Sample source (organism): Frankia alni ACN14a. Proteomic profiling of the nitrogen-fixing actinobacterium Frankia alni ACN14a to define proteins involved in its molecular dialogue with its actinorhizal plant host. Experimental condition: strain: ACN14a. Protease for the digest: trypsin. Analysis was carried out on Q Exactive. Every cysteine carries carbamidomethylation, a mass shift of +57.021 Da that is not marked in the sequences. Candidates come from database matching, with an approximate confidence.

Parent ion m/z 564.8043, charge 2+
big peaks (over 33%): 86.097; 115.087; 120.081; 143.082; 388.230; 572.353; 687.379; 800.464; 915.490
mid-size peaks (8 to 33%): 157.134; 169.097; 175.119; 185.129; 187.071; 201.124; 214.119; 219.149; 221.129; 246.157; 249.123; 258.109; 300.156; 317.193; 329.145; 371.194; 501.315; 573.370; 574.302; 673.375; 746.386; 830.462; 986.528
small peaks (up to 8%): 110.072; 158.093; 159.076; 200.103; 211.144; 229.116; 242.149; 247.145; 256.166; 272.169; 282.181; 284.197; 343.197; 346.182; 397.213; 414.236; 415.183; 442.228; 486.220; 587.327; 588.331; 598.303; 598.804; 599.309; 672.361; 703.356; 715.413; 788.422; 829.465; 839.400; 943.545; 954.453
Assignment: AAADLDALAAAR (prob. 99%)
Modifications: none; Intensity explained: 72%; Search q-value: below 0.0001; From protein: Phenylalanine--tRNA ligase alpha subunit (pheS, Q0RFA3); Location: 34-45; Residues the ladder does not order: none
Fragment annotation:
- 175.119: y1 +R
- 246.157: y2 +A
- 317.193: y3 +A
- 388.230: y4 +A
- 501.315: y5 +L
- 572.353: y6 +A
- 687.379: y7 +D
- 800.464: y8 +L
- 915.490: y9 +D
- 986.528: y10 +A
- 143.082: b2 +AA
- 214.119: b3 +A
- 329.145: b4 +D
- 442.228: b5 +L
- 158.093: y1-NH3
- 115.087: a2
- 414.236: a5
- 157.134: internal AL-CO
- 159.076: internal AD-CO
- 185.129: internal AL
- 187.071: internal AD
- 201.124: internal DL-CO
- 229.116: internal DL
- 256.166: internal ALA
- 258.109: internal AAD
- 300.156: internal ADL
- 371.194: internal AADL
- 415.183: internal ADLD
- 86.097: immonium L/I